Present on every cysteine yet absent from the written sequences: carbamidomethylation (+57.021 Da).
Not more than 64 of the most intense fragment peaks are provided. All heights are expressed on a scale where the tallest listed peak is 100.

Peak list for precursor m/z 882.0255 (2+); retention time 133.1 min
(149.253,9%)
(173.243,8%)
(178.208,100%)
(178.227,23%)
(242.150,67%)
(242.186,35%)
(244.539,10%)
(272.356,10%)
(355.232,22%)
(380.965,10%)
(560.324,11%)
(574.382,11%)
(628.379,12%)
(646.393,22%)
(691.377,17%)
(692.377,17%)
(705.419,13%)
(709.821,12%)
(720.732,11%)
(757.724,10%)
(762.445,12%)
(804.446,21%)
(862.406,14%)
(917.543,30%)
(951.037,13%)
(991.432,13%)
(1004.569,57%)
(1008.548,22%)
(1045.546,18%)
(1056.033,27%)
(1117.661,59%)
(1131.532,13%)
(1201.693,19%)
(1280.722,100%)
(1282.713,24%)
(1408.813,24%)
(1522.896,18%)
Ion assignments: 242.150 [b2], 242.186 [int(LK)], 355.232 [b3], 628.379 [b5-H2O], 646.393 [b5], 691.377 [y6], 804.446 [y7], 917.543 [y8], 1004.569 [y9], 1117.661 [y10], 1280.722 [y11], 1408.813 [y12]
First choice: LQLKYLSLLTTLSNR 0.99
Mods: none
Calculated mass: 1762.0353 Da
Residues whose order the peaks leave open: L1-Q2, T10-R15

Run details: Sample organism: Macaca mulatta. Experimental condition: material: depleted plasma; health: cortical injury of primary motor cortex; time: 14 days after injury (before second infusion). Protease for the digest: trypsin. Instrument and fragmentation method: Orbitrap Fusion Lumos, HCD.